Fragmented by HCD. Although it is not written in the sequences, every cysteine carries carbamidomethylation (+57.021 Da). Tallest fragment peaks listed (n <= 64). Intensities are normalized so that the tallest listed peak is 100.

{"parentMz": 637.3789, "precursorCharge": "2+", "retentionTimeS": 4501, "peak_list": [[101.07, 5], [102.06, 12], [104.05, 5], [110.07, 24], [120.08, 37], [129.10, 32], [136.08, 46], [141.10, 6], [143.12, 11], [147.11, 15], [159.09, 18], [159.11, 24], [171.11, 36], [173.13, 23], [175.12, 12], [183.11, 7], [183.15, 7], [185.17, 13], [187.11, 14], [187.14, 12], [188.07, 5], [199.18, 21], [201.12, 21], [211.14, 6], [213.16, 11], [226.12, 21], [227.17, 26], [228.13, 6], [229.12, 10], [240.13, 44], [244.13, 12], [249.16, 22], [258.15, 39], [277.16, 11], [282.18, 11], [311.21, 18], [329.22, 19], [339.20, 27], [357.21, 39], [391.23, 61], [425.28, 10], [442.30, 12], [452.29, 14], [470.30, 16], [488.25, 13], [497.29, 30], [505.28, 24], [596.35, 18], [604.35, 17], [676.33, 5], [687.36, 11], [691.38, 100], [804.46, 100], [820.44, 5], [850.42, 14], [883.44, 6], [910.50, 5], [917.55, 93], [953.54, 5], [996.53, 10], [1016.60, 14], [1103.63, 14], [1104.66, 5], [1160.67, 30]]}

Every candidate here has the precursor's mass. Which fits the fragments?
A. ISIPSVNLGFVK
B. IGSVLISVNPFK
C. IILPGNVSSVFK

Option B. The number of matched b and y ions is 4 for A, 12 for B and 3 for C.

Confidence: 0.99
Fragment matches: {"691.38": "y6", "804.46": "y7", "917.55": "y8", "391.23": "y3", "240.13": "b3-H2O", "357.21": "b4", "258.15": "b3", "120.08": "imm. F", "171.11": "b2", "129.10": "y1-H2O", "1160.67": "y11", "339.20": "b4-H2O", "227.17": "LI internal", "505.28": "y4", "159.11": "SV-CO internal", "173.13": "IS-CO internal", "199.18": "LI-CO internal", "226.12": "GSV-H2O internal", "201.12": "IS internal", "329.22": "a4", "604.35": "y5", "470.30": "b5", "147.11": "y1", "187.11": "SV internal", "452.29": "b5-H2O", "488.25": "y4-NH3", "185.17": "VL-CO internal", "244.13": "GSV internal", "442.30": "a5", "213.16": "VL internal", "143.12": "a2", "277.16": "y2-NH3", "183.11": "IS-H2O internal"}